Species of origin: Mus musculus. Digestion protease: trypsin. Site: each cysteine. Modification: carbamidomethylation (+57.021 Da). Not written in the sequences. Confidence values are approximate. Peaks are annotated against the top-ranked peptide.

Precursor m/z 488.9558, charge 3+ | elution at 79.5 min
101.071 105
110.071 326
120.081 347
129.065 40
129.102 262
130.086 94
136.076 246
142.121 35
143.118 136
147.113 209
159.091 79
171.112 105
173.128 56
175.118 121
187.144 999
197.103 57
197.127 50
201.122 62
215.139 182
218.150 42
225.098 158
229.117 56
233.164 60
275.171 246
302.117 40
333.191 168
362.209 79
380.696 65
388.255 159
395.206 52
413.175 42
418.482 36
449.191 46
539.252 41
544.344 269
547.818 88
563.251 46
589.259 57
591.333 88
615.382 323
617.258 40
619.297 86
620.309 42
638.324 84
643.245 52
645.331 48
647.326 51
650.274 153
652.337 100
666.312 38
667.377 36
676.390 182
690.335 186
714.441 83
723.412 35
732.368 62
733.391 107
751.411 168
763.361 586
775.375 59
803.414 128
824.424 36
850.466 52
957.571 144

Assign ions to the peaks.
y1+ +K	147.113
y2+ +A	218.150
y3+ +G	275.171
y4+ +I	388.255
y6+ +GV	544.344
y7+ +A	615.382
y8+ +V	714.441
y11+ +GSV	957.571
y12++ +H	547.818
y13++ +S	591.333
y15++ +GI	676.390
b2+ +IG	171.112
b7+	652.337
b8+ +V	751.411
y1-H2O+	129.102
y1-NH3+	130.086
y2-NH3+	201.122
y15-H2O++	667.377
b8-H2O+	733.391
a2+	143.118
a8+	723.412
internal-GISH	395.206
Imm-H	110.071

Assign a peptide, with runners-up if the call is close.
1. IGISHGSVVAGVIGAK, very strong

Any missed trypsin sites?
No missed sites.